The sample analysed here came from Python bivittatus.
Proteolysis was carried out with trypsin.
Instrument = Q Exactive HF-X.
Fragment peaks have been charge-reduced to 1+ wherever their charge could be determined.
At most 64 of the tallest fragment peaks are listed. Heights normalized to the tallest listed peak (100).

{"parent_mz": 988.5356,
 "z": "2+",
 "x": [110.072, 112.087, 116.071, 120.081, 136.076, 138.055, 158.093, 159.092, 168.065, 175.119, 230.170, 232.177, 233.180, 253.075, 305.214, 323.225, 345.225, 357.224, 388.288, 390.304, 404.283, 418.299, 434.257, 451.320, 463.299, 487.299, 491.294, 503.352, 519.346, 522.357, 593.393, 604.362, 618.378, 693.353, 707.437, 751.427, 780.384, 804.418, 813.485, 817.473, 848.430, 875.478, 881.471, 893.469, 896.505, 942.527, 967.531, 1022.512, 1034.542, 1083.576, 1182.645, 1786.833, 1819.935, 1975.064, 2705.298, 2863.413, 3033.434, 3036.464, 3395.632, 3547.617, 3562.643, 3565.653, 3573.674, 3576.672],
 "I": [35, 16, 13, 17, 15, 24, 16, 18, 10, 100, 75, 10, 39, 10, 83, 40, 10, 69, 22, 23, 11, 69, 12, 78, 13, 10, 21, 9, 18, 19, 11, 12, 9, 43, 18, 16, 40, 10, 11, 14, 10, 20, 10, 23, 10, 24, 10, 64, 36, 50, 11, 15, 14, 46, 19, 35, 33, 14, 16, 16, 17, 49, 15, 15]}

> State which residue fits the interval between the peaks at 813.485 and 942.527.
The gap equals 129.042 and corresponds to glutamate (E), which has a residue mass of 129.043.

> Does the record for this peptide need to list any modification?
Yes, list a TMTpro tag on the N-terminus and a TMTpro tag on K12.

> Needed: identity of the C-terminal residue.
K (lysine).

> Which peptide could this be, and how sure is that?
[TMTpro]-ITFFEPADGQDK[TMTpro]
Est. probability: 99%

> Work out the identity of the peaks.
451.32 = y1; 751.43 = y4; 1034.54 = y7; 418.30 = b1; 519.35 = b2; 813.49 = b4; 942.53 = b5; 390.30 = a1; 120.08 = F immonium; 305.21 = intact tag